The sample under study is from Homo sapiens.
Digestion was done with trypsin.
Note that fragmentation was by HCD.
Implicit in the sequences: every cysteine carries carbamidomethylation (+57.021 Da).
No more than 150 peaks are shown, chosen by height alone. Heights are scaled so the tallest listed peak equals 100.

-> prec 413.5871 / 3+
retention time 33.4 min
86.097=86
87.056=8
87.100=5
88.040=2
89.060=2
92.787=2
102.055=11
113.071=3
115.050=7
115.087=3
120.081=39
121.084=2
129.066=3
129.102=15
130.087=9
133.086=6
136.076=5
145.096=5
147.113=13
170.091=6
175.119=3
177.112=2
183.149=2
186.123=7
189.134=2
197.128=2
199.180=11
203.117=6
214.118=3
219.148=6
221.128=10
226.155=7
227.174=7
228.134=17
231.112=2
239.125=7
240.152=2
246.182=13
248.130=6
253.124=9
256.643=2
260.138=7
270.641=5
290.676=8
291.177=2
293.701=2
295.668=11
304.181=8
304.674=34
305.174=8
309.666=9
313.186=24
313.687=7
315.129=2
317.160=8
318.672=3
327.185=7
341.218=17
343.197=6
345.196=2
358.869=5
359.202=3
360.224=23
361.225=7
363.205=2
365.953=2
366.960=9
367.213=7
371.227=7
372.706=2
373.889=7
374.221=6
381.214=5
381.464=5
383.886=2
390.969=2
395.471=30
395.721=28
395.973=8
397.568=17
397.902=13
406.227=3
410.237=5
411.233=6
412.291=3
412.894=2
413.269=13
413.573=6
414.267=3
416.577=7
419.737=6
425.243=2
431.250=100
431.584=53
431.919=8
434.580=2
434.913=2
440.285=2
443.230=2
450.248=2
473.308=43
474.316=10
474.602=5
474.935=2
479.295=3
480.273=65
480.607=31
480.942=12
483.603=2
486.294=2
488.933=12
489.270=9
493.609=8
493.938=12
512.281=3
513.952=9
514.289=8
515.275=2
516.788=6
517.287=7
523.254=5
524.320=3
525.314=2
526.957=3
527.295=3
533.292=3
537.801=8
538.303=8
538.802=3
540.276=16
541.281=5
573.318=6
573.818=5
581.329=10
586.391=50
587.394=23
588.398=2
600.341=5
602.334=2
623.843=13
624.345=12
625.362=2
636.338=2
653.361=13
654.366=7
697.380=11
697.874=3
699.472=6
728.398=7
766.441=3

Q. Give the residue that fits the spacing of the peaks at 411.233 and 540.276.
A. Observed 129.043, residue mass 129.043, matched to glutamate (E).

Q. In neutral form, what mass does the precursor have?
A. The m/z less the proton mass (1.00728), all multiplied by 3, is 1237.739 Da.

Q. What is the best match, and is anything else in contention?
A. {"PKANELLINVK": 0.99}

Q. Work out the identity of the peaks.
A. 147.113 [y1], 246.182 [y2], 360.224 [y3], 473.308 [y4], 586.391 [y5], 293.701 [y5^2], 699.472 [y6], 226.155 [b2], 411.233 [b4], 540.276 [b5], 270.641 [b5^2], 653.361 [b6], 327.185 [b6^2], 766.441 [b7], 129.102 [y1-18], 130.087 [y1-17], 343.197 [y3-17], 523.254 [b5-17], 636.338 [b6-17], 318.672 [b6-17^2], 512.281 [a5], 625.362 [a6], 315.129 [int. ANE], 341.218 [int. LIN], 440.285 [int. LINV], 86.097 [L/I immonium], 87.056 [N immonium], 102.055 [E immonium], 87.100 [L/I immonium 13C], 361.225 [y3 13C], 541.281 [b5 13C], 587.394 [y5 13C], 588.398 [y5 13C2], 654.366 [b6 13C]